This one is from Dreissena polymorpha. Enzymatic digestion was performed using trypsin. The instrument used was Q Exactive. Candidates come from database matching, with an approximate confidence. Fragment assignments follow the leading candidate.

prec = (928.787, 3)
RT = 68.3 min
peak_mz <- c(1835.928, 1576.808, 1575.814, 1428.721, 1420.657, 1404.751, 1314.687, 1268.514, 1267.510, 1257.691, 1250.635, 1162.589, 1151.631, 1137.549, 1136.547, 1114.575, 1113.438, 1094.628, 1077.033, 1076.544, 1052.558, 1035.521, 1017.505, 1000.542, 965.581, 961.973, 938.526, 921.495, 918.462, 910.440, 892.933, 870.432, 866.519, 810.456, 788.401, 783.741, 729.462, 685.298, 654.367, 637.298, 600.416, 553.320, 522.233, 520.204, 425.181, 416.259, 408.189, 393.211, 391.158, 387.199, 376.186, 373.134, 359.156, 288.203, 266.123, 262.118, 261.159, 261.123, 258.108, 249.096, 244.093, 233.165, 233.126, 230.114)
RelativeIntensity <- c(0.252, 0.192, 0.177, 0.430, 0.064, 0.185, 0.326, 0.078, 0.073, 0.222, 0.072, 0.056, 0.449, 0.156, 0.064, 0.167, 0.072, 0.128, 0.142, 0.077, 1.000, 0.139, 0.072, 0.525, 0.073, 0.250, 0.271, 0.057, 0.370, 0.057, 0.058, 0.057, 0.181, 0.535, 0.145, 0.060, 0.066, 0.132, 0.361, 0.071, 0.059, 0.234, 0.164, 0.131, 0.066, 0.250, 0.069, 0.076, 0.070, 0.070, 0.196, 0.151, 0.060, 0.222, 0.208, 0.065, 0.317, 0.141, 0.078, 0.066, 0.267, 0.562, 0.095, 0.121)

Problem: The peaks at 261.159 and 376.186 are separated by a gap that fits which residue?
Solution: The step is 115.027; aspartate (D) has residue mass 115.027 and matches it.

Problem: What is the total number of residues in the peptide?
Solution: Number of residues: 23.

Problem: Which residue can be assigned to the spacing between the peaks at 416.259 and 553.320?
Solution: The gap is 137.061, which matches histidine (H), residue mass 137.059.

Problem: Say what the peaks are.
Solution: y2 at 288.203 | y3 at 416.259 | y4 at 553.320 | y5 at 654.367 | y7 at 810.456 | y8 at 938.526 | y9 at 1052.558 | y10 at 1151.631 | y11 at 1314.687 | y12 at 1428.721 | y13 at 1575.814 | y13 2+ at 788.401 | y15 at 1835.928 | y15 2+ at 918.462 | y16 2+ at 961.973 | y18 2+ at 1076.544 | b2 at 261.159 | b3 at 376.186 | y8-NH3 at 921.495 | y9-NH3 at 1035.521 | y17-NH3 2+ at 1017.505 | a2 at 233.165 | internal TQ at 230.114 | internal DQ at 244.093 | internal QE at 258.108 | internal PY at 261.123 | internal FN at 262.118 | internal QET at 359.156 | internal DQE at 373.134 | internal FDQ at 391.158 | internal PYF at 408.189 | internal YFN at 425.181 | internal FDQE at 520.204 | internal PYFN at 522.233 | internal PYFNY at 685.298 | y13 isotope at 1576.808

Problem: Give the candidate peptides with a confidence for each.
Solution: IFDQETQSPYFNYVNQGVTHQIR
Certainty: 0.99
Probably co-isolated: HQEEIEEEENLFYEVHEVVVRK/3 at m/z 928.79, with b2 at 266.123 | y5 at 600.416 | y6 at 729.462 | y7 at 866.519 | y9 at 1094.628 | y10 at 1257.691 | b10 at 1267.510